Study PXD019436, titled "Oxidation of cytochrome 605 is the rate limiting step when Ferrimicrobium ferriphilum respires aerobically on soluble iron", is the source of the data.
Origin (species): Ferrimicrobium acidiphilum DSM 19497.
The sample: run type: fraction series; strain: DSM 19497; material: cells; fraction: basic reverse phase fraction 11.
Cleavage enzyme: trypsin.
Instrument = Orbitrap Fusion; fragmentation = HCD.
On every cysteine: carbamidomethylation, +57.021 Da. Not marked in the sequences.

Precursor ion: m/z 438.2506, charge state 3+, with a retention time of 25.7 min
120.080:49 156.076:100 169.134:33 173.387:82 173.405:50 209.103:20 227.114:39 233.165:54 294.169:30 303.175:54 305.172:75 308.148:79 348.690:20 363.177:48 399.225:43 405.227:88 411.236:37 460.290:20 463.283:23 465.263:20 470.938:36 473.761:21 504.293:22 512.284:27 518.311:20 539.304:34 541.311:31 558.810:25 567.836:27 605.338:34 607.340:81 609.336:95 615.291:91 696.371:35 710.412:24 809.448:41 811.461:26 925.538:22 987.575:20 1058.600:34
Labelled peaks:
y1 156.076
y2 227.114
y4 411.236
y5 512.284
y6 609.336
y6(2+) 305.172
y7 696.371
y7(2+) 348.690
y8 809.448
y8(2+) 405.227
y9(2+) 473.761
y11(2+) 558.810
y12(2+) 607.340
b5 504.293
y2-18 209.103
a2 169.134
LSPT internal 399.225
PVAHL internal 518.311
PVAHLS internal 605.338
Proposed sequence: VPVAHLSPTALAH
Conf.: 99%
Theoretical neutral mass: 1311.7299 Da | Error: +0.0 ppm | Matched intensity: 50% | Protein match: Bacterial membrane protein YfhO (FEAC_03120, A0A0D8FXK0) | Residues: 613-625 | Species: Ferrimicrobium acidiphilum | Measured neutral mass: 1311.730 Da | Cleavage: one end was not made by the enzyme | Residues whose order the peaks leave open: V3-A4, A10-L11